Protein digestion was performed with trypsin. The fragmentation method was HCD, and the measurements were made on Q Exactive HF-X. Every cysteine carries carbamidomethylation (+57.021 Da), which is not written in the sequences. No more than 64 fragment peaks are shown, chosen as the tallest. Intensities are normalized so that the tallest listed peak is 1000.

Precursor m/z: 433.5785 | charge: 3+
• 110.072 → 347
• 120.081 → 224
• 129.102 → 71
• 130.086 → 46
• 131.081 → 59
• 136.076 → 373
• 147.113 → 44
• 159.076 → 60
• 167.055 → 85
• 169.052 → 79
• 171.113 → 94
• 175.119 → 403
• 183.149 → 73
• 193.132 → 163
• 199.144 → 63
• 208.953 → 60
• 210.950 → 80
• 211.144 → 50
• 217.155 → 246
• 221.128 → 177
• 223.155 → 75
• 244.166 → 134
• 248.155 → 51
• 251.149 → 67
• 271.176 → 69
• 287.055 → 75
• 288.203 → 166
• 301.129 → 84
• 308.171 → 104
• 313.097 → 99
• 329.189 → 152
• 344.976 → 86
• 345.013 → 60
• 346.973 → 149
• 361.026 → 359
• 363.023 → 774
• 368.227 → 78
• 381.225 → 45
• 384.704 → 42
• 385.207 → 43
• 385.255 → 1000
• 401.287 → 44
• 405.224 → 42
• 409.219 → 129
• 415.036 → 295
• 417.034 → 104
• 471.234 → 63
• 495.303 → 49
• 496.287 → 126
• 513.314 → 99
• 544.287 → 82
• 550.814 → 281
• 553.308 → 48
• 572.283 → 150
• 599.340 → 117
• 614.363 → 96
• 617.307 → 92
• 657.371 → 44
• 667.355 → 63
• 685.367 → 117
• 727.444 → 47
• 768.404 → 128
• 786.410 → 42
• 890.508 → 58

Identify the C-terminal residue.
R, that is, arginine.

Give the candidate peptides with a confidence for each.
TGLHYLTQPLR [99%]

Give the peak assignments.
mz,ion
110.072,imm(H)
131.081,a2
136.076,imm(Y)
159.076,b2
171.113,int(GL)
175.119,y1
183.149,int(PL-CO)
193.132,y3++
211.144,int(PL)
223.155,int(LH-CO)
244.166,a3
251.149,int(LH)
271.176,y2-NH3
288.203,y2
301.129,int(HY)
308.171,int(GLH)
368.227,y3-NH3
381.225,a4
384.704,b7-H2O++
385.255,y3
409.219,b4
471.234,int(GLHY)
495.303,y4-H2O
496.287,y4-NH3
513.314,y4
544.287,a5
572.283,b5
599.340,y10++
614.363,y5
657.371,a6
667.355,b6-H2O
685.367,b6
727.444,y6
768.404,b7-H2O
786.410,b7
890.508,y7

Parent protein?
Small ribosomal subunit protein mS33 (A0A0F7SVM5), residues 33 to 43.

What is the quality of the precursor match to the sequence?
The theoretical value, m/z 433.5787, yields a relative error of -0.5 ppm.